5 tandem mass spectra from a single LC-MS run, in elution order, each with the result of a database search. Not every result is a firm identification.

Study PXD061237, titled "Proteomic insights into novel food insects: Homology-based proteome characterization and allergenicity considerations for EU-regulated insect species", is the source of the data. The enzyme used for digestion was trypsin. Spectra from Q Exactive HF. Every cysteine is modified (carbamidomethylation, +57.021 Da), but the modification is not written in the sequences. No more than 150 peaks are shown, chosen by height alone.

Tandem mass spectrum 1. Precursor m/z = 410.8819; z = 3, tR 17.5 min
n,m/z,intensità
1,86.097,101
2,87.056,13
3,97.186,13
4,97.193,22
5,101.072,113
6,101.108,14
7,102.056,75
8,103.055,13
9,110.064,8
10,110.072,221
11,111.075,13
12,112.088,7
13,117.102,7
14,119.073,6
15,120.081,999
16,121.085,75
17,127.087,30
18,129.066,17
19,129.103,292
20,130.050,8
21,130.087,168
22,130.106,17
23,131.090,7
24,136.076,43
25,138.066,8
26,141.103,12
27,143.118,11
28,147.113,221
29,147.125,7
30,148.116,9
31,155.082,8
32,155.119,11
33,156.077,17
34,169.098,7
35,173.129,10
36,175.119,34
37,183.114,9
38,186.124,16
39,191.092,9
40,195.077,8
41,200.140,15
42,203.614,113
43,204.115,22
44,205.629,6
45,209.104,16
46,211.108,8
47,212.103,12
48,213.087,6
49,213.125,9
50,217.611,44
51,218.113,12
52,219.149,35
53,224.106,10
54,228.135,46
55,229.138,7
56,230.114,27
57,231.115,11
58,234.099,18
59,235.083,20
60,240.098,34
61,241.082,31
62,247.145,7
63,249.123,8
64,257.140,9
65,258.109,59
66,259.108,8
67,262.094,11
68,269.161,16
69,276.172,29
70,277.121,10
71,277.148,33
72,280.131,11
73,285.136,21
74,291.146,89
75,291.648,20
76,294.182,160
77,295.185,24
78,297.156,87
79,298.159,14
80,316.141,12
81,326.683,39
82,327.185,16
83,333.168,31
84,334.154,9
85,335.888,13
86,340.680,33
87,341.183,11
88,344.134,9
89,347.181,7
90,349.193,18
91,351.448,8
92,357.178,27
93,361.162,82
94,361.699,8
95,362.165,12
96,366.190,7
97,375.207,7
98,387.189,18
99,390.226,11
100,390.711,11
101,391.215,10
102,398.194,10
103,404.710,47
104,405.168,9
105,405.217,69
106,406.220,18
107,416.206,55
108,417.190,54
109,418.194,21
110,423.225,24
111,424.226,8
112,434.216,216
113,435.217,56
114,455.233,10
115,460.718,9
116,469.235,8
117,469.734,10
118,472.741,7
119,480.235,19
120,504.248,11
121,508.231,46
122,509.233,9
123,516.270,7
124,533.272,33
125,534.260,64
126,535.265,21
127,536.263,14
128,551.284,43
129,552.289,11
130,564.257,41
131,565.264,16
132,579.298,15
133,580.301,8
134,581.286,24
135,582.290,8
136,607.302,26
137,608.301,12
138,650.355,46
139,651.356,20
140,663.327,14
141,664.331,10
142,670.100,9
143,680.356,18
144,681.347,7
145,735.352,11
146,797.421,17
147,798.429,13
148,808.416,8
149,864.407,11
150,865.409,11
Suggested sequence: MVNHVVQEFK (confidence 75%)
Fragment assignments:
- Imm-N, 87.056
- Imm-Q, 101.072
- Imm-K, 101.108
- Imm-E, 102.056
- Imm-H, 110.072
- Imm-H+i, 111.075
- Imm-F, 120.081
- Imm-F+i, 121.085
- y1-H2O, 129.103
- y1-NH3, 130.087
- y1-H2O+i, 130.106
- y1-NH3+i, 131.090
- y1, 147.113
- y1+i, 148.116
- VQ-CO internal, 200.140
- VQ internal, 228.135
- VQ internal+i, 229.138
- QE-CO internal, 230.114
- QE-CO internal+i, 231.115
- QE-H2O internal, 240.098
- EF-CO internal, 249.123
- QE internal, 258.109
- EF-H2O internal, 259.108
- y2-H2O, 276.172
- EF internal, 277.121
- b5²⁺, 291.146
- b5²⁺+i, 291.648
- y2, 294.182
- y2+i, 295.185
- b6²⁺, 340.680
- b6²⁺+i, 341.183
- VQE internal, 357.178
- b7²⁺, 404.710
- y3-H2O, 405.217
- y3-H2O+i, 406.220
- y3, 423.225
- y3+i, 424.226
- b8-NH3²⁺, 460.718
- b8²⁺, 469.235
- VQEF internal, 504.248
- y4-H2O, 533.272
- y4-NH3, 534.260
- y4-NH3+i, 535.265
- y4-NH3+2i, 536.263
- y4, 551.284
- y4+i, 552.289
- b5-NH3, 564.257
- b5-NH3+i, 565.264
- b5, 581.286
- b5+i, 582.290
- y5, 650.355
- y5+i, 651.356
- b6-NH3, 663.327
- b6-NH3+i, 664.331
- b6, 680.356
- b7, 808.416

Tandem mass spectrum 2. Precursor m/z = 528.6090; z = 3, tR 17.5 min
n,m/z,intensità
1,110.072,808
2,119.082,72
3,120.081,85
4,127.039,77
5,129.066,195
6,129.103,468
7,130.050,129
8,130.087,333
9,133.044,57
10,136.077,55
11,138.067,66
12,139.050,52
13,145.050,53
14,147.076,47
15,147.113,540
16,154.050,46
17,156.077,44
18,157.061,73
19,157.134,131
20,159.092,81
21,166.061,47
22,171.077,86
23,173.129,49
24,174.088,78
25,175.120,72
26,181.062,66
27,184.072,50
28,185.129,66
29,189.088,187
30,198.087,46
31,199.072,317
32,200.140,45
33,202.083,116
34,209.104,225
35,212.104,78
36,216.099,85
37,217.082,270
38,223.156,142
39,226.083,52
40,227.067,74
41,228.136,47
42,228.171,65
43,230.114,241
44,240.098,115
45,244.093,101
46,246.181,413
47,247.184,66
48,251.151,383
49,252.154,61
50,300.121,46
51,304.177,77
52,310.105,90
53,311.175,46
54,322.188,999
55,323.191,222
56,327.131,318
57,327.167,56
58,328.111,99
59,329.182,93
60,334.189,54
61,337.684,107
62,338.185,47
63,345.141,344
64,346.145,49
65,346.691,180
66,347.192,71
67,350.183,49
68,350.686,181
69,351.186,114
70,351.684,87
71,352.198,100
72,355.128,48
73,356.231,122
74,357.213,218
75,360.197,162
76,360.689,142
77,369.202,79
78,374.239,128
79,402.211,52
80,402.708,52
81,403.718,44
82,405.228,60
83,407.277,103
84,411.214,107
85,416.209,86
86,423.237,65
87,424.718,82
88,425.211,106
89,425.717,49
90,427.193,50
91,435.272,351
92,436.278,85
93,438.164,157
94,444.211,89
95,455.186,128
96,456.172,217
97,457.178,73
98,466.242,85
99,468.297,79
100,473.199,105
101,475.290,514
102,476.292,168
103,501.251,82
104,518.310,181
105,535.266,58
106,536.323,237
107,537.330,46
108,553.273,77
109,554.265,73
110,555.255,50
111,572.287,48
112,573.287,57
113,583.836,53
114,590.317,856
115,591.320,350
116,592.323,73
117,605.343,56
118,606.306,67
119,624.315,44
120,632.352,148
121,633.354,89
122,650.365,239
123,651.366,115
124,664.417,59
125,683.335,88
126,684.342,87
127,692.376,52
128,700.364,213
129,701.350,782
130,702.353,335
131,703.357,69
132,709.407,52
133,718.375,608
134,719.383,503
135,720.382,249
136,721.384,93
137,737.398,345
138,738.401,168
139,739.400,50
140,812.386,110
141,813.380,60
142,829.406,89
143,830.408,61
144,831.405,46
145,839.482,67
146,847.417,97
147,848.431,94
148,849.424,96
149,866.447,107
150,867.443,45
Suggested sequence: LAHLTNSEQN(deam)TQVK (confidence 99%)
Fragment assignments:
- Imm-H, 110.072
- y1-H2O, 129.103
- y1-NH3, 130.087
- y1, 147.113
- a2, 157.134
- NS-CO internal, 174.088
- NS-H2O internal, 184.072
- b2, 185.129
- SE-CO internal, 189.088
- TN-H2O internal, 198.087
- SE-H2O internal, 199.072
- QV-CO internal, 200.140
- NS internal, 202.083
- AH internal, 209.104
- TQ-H2O internal, 212.104
- TN internal, 216.099
- SE internal, 217.082
- HL-CO internal, 223.156
- QV internal, 228.136
- y2-H2O, 228.171
- TQ internal, 230.114
- QN(deam) internal, 244.093
- y2, 246.181
- y2+i, 247.184
- HL internal, 251.151
- HL internal+i, 252.154
- b3-H2O, 304.177
- LTN-H2O internal, 311.175
- b3, 322.188
- b3+i, 323.191
- SEQ-H2O internal, 327.131
- LTN internal, 329.182
- HLT-H2O internal, 334.189
- SEQ internal, 345.141
- SEQ internal+i, 346.145
- y6-H2O²⁺, 350.686
- y6-H2O²⁺+i, 351.186
- HLT internal, 352.198
- y3-H2O, 356.231
- y3-NH3, 357.213
- b7-H2O²⁺, 360.197
- b7-NH3²⁺, 360.689
- b7²⁺, 369.202
- y3, 374.239
- a4, 407.277
- AHLT internal, 423.237
- b8-H2O²⁺, 424.718
- b8-NH3²⁺, 425.211
- b8-NH3²⁺+i, 425.717
- b4, 435.272
- b4+i, 436.278
- N(deam)TQV internal, 444.211
- HLTN internal, 466.242
- QN(deam)TQ internal, 473.199
- y4, 475.290
- y4+i, 476.292
- b5-H2O, 518.310
- b5, 536.323
- b5+i, 537.330
- y5-NH3, 573.287
- y5, 590.317
- y5+i, 591.320
- y5+2i, 592.323
- b6-H2O, 632.352
- b6-H2O+i, 633.354
- b6, 650.365
- b6+i, 651.366
- y6-H2O, 700.364
- y6-NH3, 701.350
- y6-NH3+i, 702.353
- y6-NH3+2i, 703.357
- a7, 709.407
- y6, 718.375
- y6+i, 719.383
- y6+2i, 720.382
- y6+3i, 721.384
- b7, 737.398
- b7+i, 738.401
- b7+2i, 739.400
- y7-H2O, 829.406
- y7-H2O+i, 830.408
- y7-H2O+2i, 831.405
- y7, 847.417
- b8-H2O, 848.431
- b8, 866.447
- b8+i, 867.443

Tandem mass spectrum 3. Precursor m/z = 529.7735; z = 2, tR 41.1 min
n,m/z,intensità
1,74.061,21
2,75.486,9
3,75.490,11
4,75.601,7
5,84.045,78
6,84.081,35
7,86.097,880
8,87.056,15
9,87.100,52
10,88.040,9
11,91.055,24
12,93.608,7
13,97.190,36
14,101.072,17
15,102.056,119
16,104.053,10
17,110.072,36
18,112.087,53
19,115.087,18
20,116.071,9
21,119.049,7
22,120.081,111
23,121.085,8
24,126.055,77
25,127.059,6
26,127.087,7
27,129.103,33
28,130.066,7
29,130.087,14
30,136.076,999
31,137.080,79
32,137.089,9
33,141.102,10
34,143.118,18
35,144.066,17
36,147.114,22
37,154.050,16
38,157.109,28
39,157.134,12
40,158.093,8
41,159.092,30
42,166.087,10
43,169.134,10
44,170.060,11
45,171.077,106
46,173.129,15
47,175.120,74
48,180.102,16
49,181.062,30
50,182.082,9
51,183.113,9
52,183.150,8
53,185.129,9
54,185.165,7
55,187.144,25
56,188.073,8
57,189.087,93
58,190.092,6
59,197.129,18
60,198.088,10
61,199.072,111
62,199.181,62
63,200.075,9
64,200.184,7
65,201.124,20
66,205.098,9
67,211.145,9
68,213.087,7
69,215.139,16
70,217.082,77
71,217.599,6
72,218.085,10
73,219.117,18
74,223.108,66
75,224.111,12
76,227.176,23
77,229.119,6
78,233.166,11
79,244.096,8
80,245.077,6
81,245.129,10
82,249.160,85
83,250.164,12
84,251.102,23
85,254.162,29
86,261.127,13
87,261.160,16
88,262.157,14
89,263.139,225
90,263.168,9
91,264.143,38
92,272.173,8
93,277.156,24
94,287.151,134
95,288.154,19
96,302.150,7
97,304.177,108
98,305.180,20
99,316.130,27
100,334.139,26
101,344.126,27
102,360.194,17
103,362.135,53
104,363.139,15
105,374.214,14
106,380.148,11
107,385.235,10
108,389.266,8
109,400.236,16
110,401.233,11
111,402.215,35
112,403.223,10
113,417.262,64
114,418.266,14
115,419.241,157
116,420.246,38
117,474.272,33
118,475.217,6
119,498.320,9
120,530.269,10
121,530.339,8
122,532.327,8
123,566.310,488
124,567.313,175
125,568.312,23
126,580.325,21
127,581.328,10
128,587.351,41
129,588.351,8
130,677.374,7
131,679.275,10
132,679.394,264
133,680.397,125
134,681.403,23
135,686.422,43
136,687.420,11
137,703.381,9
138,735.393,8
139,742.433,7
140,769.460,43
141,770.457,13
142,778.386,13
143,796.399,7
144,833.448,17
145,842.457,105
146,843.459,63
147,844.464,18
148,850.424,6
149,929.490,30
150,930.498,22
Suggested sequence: ESYLFRPF (confidence 99%)
Fragment assignments:
- Imm-E-H2O, 84.045
- Imm-L/I, 86.097
- Imm-L/I+i, 87.100
- a1, 102.056
- Imm-R-NH3, 112.087
- Imm-F, 120.081
- Imm-F+i, 121.085
- Imm-Y, 136.076
- Imm-Y+i, 137.080
- y1, 166.087
- a2, 189.087
- a2+i, 190.092
- b2-H2O, 199.072
- b2-H2O+i, 200.075
- b2, 217.082
- b2+i, 218.085
- SY-CO internal, 223.108
- SY-CO internal+i, 224.111
- LF-CO internal, 233.166
- y2-H2O, 245.129
- YL-CO internal, 249.160
- YL-CO internal+i, 250.164
- SY internal, 251.102
- RP internal, 254.162
- LF internal, 261.160
- y2, 263.139
- y2+i, 264.143
- YL internal, 277.156
- FR internal, 304.177
- FR internal+i, 305.180
- b3-H2O, 362.135
- b3-H2O+i, 363.139
- b3, 380.148
- y3-H2O, 401.233
- y3-NH3, 402.215
- LFR internal, 417.262
- LFR internal+i, 418.266
- y3, 419.241
- y3+i, 420.246
- b4-H2O, 475.217
- y4, 566.310
- y4+i, 567.313
- y4+2i, 568.312
- YLFR internal, 580.325
- YLFR internal+i, 581.328
- y5, 679.394
- y5+i, 680.397
- y5+2i, 681.403
- b6-H2O, 778.386
- b6, 796.399
- y6, 842.457
- y6+i, 843.459
- y6+2i, 844.464
- y7, 929.490
- y7+i, 930.498

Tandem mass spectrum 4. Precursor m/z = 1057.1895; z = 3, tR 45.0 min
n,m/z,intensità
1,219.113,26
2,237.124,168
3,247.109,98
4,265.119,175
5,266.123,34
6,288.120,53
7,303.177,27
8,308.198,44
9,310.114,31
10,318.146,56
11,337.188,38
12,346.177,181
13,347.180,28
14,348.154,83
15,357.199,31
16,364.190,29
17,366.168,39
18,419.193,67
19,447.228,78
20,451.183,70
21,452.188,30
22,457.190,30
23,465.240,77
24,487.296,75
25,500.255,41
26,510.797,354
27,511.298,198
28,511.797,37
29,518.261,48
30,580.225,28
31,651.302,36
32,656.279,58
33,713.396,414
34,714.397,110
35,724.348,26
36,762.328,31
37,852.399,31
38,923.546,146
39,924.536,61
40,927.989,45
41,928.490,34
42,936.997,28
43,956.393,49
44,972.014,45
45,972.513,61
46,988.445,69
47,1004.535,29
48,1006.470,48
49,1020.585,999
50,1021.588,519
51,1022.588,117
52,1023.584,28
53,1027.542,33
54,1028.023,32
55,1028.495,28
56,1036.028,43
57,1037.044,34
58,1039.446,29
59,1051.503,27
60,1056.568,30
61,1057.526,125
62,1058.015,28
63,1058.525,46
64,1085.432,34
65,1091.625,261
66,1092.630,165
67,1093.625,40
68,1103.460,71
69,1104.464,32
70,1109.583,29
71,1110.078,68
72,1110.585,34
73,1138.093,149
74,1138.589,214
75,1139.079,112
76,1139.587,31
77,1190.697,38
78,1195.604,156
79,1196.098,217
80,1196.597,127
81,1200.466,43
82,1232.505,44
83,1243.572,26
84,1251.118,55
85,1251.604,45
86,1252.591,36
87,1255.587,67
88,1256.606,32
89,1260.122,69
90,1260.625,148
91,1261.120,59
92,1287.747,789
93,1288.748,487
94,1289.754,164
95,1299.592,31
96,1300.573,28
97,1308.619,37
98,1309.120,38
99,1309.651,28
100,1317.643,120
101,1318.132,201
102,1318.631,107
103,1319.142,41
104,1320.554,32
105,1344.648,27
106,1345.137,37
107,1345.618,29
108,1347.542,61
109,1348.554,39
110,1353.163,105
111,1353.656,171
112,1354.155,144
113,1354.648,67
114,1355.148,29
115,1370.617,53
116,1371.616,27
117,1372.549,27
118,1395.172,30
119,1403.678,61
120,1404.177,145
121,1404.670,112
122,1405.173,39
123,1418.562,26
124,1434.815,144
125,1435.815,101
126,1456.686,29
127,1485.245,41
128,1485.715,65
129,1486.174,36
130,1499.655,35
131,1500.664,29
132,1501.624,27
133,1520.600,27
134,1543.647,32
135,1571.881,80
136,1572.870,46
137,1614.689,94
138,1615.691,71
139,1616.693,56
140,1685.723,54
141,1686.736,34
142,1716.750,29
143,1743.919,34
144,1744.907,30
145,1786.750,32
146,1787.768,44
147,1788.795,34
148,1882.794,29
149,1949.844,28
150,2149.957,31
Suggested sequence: VTYTADEN(deam)GFQAQGDHFPVAPPIPEAIQR (confidence 99%)
Fragment assignments:
- TY-CO internal, 237.124
- TY-H2O internal, 247.109
- TY internal, 265.119
- TY internal+i, 266.123
- TAD internal, 288.120
- y2, 303.177
- PPI internal, 308.198
- GDH internal, 310.114
- b3-H2O, 346.177
- b3-H2O+i, 347.180
- y6²⁺, 357.199
- b3, 364.190
- TYT internal, 366.168
- b4-H2O, 447.228
- YTAD internal, 451.183
- YTAD internal+i, 452.188
- b4, 465.240
- y4, 487.296
- y9²⁺, 510.797
- y9²⁺+i, 511.298
- y9²⁺+2i, 511.797
- b5-H2O, 518.261
- b6, 651.302
- y6, 713.396
- y6+i, 714.397
- b7-H2O, 762.328
- y8, 923.546
- y17-NH3²⁺, 927.989
- y17-NH3²⁺+i, 928.490
- y18²⁺, 972.014
- y18²⁺+i, 972.513
- y9, 1020.585
- y9+i, 1021.588
- y9+2i, 1022.588
- y9+3i, 1023.584
- y19-NH3²⁺, 1027.542
- y19²⁺, 1036.028
- prec-NH3³⁺, 1051.503
- y10, 1091.625
- y10+i, 1092.630
- y10+2i, 1093.625
- y20²⁺, 1109.583
- y20²⁺+i, 1110.078
- y20²⁺+2i, 1110.585
- y21²⁺, 1138.093
- y21²⁺+i, 1138.589
- y11, 1190.697
- y22²⁺, 1195.604
- y22²⁺+i, 1196.098
- y22²⁺+2i, 1196.597
- y23-H2O²⁺, 1251.118
- y23-NH3²⁺, 1251.604
- y23²⁺, 1260.122
- y23²⁺+i, 1260.625
- y23²⁺+2i, 1261.120
- y12, 1287.747
- y12+i, 1288.748
- y12+2i, 1289.754
- y24-H2O²⁺, 1308.619
- y24-H2O²⁺+i, 1309.120
- y24²⁺, 1317.643
- y25-NH3²⁺, 1344.648
- y25²⁺, 1353.163
- y25²⁺+i, 1353.656
- y25²⁺+2i, 1354.155
- y25²⁺+3i, 1354.648
- y26-NH3²⁺, 1395.172
- y26²⁺, 1403.678
- y26²⁺+i, 1404.177
- y26²⁺+2i, 1404.670
- y26²⁺+3i, 1405.173
- y13, 1434.815
- y13+i, 1435.815
- y14, 1571.881
- y16, 1743.919
- b17, 1882.794
- b20, 2149.957

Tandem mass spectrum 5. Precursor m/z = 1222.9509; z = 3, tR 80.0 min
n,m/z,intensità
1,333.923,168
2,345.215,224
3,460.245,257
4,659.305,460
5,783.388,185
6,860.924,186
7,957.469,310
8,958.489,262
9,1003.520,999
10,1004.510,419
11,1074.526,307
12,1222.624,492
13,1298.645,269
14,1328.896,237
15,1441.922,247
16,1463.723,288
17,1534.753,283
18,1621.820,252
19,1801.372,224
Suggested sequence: QWLAGDNITLADYAIAN(deam)TLSALEFAPEFGIDPTK (confidence 30%); QWLAGDNITLADYAIANTLSALEFAPEFGIDPTK via the M+1 peak (confidence 25%)
Deamidation and a 13C precursor both add about 1 Da.
Fragment assignments for the first candidate:
- y3, 345.215
- y4, 460.245
- PEFGID internal, 659.305
- y9, 1003.520
- y10, 1074.526
- b12, 1298.645
- y13, 1463.723
- y14, 1534.753
- y15, 1621.820